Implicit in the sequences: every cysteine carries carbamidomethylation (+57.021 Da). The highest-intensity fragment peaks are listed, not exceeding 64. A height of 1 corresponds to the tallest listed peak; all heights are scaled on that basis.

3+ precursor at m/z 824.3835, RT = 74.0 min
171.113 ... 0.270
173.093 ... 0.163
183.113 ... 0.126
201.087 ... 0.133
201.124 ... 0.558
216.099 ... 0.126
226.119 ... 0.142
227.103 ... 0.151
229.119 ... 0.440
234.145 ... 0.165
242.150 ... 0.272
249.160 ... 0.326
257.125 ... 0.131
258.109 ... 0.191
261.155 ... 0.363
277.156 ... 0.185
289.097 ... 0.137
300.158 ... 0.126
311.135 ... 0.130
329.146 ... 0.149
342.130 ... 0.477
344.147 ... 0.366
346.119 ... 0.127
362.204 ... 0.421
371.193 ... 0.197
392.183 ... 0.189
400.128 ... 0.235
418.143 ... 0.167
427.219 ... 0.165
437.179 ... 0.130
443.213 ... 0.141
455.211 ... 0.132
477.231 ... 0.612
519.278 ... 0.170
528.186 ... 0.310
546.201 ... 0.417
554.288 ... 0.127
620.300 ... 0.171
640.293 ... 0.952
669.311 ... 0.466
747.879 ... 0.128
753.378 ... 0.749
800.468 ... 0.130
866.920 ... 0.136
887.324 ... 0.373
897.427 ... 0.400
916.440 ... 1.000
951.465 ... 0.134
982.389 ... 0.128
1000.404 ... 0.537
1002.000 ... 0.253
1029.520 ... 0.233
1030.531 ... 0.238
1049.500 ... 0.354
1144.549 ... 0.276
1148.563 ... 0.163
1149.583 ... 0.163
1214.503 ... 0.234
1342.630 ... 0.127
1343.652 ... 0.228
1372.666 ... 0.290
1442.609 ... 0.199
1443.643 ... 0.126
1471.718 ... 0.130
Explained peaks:
m/z 261.155: y2 +NK
m/z 362.204: y3 +T
m/z 477.231: y4 +D
m/z 640.293: y5 +Y
m/z 753.378: y6 +L
m/z 916.440: y7 +Y
m/z 1029.520: y8 +L
m/z 1144.549: y9 +D
m/z 1372.666: y11 +DL
m/z 1471.718: y12 +V
m/z 201.087: b2 +EA
m/z 258.109: b3 +G
m/z 418.143: b4 +C
m/z 546.201: b5 +Q
m/z 887.324: b8 +PED
m/z 1000.404: b9 +I
m/z 1214.503: b11 +VD
m/z 1442.609: b13 +LD
m/z 400.128: b4-H2O
m/z 528.186: b5-H2O
m/z 982.389: b9-H2O
m/z 173.093: a2
m/z 201.124: int(DI-CO)
m/z 216.099: int(TN)
m/z 226.119: int(QP)
m/z 227.103: int(PE)
m/z 229.119: int(DI)
m/z 249.160: int(LY-CO)
m/z 277.156: int(LY)
m/z 289.097: int(CQ)
m/z 342.130: int(PED)
m/z 344.147: int(DLD)
m/z 346.119: int(GCQ)
m/z 392.183: int(DLY)
m/z 443.213: int(DIVD)
m/z 455.211: int(PEDI)
m/z 669.311: int(PEDIVD)
m/z 1030.531: y8 isotope
Best candidate: EAGCQPEDIVDLDLYLYDTNK (high)
Calculated mass: 2470.1210 Da
Explained intensity: 72%
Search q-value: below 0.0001
Measured neutral mass: 2470.129 Da
Likely also present: LGAEVTAVEFLGHVGGMGIDGEVSK/3 at m/z 824.76, with b2 171.113, y2 234.145, b3 242.150, b4 371.193, y5 519.278, y11 1049.500, y12 1148.563

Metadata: The digesting enzyme was trypsin. Fragmented by HCD.